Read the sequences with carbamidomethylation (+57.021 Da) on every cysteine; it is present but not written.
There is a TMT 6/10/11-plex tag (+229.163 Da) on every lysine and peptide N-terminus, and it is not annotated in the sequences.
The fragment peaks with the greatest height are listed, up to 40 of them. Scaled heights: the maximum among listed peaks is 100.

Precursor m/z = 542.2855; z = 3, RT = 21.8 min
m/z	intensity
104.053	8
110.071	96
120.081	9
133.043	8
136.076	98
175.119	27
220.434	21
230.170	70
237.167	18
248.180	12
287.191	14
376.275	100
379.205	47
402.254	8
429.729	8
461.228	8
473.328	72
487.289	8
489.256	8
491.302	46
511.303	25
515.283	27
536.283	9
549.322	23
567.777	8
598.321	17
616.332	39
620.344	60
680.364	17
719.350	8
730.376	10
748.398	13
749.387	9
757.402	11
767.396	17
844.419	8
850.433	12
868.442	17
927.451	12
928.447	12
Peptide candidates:
#1 TAFMSTHEDK: very high
Modified residues: only the fixed ones
Theoretical neutral mass: 1623.8332 Da
Precursor mass error: +0.9 ppm
Cleavages seen: 8 of 9
Taxon: Oceanidesulfovibrio marinus
Precursor neutral mass: 1623.835 Da
Residues the ladder does not order: T1-A2
Peaks accounted for:
376.275	y1
491.302	y2
620.344	y3
757.402	y4
379.205	y4(2+)
429.729	y5(2+)
402.254	b2
549.322	b3
680.364	b4
767.396	b5
868.442	b6
567.777	b8(2+)
928.447	y6-17
749.387	b5-18
850.433	b6-18
536.283	precursor-18(3+)
104.053	imm(M)
110.071	imm(H)
120.081	imm(F)
230.170	whole tag

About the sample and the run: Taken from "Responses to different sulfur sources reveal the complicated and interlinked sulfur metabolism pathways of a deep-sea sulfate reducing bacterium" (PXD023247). The sample is from Oceanidesulfovibrio marinus. Sample details: run type: fraction series; strain: CS1; material: cells. Proteins were proteolysed with trypsin. Which instrument and fragmentation? Q Exactive Plus and HCD.